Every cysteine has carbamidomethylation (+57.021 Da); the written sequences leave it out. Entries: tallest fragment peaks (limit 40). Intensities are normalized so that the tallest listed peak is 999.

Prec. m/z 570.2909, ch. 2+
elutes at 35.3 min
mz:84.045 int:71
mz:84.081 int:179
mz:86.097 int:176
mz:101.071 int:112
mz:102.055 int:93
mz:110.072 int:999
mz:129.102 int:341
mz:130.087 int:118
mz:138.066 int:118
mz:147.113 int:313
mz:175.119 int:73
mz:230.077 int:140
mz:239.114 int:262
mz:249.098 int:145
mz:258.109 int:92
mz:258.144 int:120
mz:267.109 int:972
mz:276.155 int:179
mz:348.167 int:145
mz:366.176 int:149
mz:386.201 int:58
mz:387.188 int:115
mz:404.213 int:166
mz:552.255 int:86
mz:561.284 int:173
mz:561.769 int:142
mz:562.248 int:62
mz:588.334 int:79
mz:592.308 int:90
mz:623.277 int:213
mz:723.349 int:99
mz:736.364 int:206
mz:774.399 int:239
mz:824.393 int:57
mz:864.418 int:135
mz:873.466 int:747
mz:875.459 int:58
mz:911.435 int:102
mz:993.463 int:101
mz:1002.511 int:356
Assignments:
147.113	y1
276.155	y2
404.213	y3
588.334	y5
774.399	y7
873.466	y8
1002.511	y9
267.109	b2
366.176	b3
623.277	b6
736.364	b7
864.418	b8
993.463	b9
129.102	y1-18
130.087	y1-17
258.144	y2-18
386.201	y3-18
387.188	y3-17
249.098	b2-18
348.167	b3-18
239.114	a2
561.284	parent-18(2+)
561.769	parent-17(2+)
258.109	QE internal
84.045	Imm-E-18
84.081	Imm-K-17
86.097	Imm-L/I
101.071	Imm-Q
102.055	Imm-E
110.072	Imm-H
Interpretation: HEVGEAIQEK - near certain
Modified residues: none | Elemental formula: C48H78N14O18 | Calculated monoisotopic mass: 1138.5619 Da | Precursor error: +4.7 ppm | Matched intensity: 89% | Measured neutral mass: 1138.567 Da | Stretches of unproven order: G4-E5

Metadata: Derived from Homo sapiens. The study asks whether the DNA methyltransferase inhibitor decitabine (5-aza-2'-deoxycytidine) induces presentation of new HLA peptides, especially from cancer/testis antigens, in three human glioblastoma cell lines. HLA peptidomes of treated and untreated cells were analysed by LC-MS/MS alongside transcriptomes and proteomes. Note that fragmentation was by HCD.